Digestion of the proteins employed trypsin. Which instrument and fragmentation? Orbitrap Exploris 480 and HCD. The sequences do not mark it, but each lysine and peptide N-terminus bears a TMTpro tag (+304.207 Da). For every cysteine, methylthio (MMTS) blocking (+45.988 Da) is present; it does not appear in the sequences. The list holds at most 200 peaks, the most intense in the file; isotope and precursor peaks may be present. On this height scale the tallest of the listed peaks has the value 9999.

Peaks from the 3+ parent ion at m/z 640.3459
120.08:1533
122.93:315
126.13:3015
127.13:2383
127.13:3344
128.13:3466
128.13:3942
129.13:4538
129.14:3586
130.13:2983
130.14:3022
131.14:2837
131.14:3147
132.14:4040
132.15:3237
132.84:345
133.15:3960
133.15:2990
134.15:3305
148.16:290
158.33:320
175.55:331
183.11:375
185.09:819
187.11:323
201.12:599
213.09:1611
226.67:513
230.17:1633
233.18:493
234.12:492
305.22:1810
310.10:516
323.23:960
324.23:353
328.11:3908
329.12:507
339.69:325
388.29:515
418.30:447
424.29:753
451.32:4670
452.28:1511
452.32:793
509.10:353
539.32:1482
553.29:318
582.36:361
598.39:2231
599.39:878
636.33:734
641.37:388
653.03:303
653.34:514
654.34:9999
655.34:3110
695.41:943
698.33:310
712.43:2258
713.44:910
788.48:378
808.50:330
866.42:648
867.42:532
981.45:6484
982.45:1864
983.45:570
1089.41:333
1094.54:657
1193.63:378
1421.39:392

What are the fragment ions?
654.34 [b_3]; 981.45 [b_6]; 451.32 [y_1]; 129.13 [reporter]; 132.14 [reporter]; 133.15 [reporter]; 128.13 [reporter]; 328.11 [int. DPD]; 129.14 [reporter]; 128.13 [reporter]; 127.13 [reporter]; 134.15 [reporter]; 132.15 [reporter]; 131.14 [reporter]; 655.34 [b_3 M+1]; 130.14 [reporter]; 126.13 [reporter]; 133.15 [reporter]; 130.13 [reporter]; 131.14 [reporter]; 127.13 [reporter]; 712.43 [y_3]; 598.39 [y_2]; 982.45 [b_6 M+1]; 305.22 [tag ion]; 213.09 [int. DP]; 120.08 [imm. F]; 452.28 [b_1]; 539.32 [b_2]; 695.41 [y_3-NH3]; 713.44 [y_3 M+1]; 599.39 [y_2 M+1]; 185.09 [int. DP-CO]; 452.32 [y_1 M+1]; 424.29 [a_1]; 636.33 [b_3-H2O]; 1094.54 [b_7]; 866.42 [b_5]; 983.45 [b_6 M+2]; 867.42 [b_5 M+1]; 329.12 [int. DPD M+1]; 808.50 [y_4-NH3]

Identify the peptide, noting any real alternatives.
FSDPDDLLNFK - firm, 99%

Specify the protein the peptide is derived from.
NEDD8-conjugating enzyme Ubc12 (UBE2M, P61081), residues 51 to 61.

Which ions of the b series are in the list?
b1, b2, b3, b5, b6 and b7.

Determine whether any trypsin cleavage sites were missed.
None were missed.

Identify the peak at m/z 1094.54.
m/z 1094.54 = b_7; the first 7 residues (FSDPDDL), charge 1+.